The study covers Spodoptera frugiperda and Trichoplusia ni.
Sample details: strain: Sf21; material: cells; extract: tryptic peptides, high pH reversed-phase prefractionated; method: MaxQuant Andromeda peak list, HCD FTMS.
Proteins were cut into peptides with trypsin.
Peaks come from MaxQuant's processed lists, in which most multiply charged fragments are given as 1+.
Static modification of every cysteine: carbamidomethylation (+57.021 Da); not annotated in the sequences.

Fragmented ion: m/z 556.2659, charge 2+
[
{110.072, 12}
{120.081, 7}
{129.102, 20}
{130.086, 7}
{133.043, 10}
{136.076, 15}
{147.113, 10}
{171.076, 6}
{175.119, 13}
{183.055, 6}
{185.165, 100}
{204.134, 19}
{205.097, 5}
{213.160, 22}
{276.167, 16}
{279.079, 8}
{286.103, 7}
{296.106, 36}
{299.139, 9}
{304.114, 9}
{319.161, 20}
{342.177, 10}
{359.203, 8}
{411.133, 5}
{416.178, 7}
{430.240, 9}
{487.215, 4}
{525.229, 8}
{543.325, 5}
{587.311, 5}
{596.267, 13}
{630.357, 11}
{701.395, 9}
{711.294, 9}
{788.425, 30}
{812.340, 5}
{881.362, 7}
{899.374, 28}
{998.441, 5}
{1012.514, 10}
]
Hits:
  CYSASLAPSR | 0.99
Modifications: only the fixed ones | Elemental formula: C46H74N14O16S | Mass error: +4.0 ppm | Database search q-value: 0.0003 | Order taken from the database: C1-Y2, P8-S9
Identified fragments:
175.119: y1
359.203: y3
430.240: y4
543.325: y5
630.357: y6
701.395: y7
788.425: y8
411.133: b3
342.177: y3-NH3
133.043: a1
296.106: a2
136.076: imm Y